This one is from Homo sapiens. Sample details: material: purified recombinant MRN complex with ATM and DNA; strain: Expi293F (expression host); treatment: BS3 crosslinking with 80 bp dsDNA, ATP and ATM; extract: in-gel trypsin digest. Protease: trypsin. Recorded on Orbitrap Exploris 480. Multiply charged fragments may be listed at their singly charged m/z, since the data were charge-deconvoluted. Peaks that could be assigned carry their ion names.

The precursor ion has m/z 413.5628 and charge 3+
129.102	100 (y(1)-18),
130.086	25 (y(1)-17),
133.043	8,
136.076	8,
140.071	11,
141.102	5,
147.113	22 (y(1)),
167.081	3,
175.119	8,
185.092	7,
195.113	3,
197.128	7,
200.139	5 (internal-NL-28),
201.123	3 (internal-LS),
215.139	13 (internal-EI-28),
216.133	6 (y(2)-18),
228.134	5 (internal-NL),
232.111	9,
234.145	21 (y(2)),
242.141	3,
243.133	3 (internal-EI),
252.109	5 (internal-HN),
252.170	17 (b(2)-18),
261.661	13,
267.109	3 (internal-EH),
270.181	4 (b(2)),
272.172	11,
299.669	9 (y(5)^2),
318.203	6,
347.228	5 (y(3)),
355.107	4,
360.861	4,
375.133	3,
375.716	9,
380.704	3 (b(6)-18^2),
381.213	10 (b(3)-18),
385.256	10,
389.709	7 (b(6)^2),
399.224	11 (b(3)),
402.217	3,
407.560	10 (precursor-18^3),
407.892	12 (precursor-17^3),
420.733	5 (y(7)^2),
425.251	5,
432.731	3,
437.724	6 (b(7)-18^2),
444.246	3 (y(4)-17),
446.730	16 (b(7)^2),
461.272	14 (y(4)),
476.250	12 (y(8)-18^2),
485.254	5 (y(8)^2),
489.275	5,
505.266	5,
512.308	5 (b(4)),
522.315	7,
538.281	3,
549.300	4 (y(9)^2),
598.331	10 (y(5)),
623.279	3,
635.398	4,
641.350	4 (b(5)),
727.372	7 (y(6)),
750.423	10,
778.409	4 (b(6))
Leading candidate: [+27.9949]-LKEIEHNLSK [90%]
Modified residues: formylation on the N-terminus
Molecular formula: C54H91N15O18
Monoisotopic mass: 1237.6667 Da
Backbone bonds with an ion: 9 of 9
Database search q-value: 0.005
From protein: DNA repair protein RAD50 (RAD50, Q92878)
Position in protein: 255-264
Organism: Homo sapiens
Order not shown by the fragments: none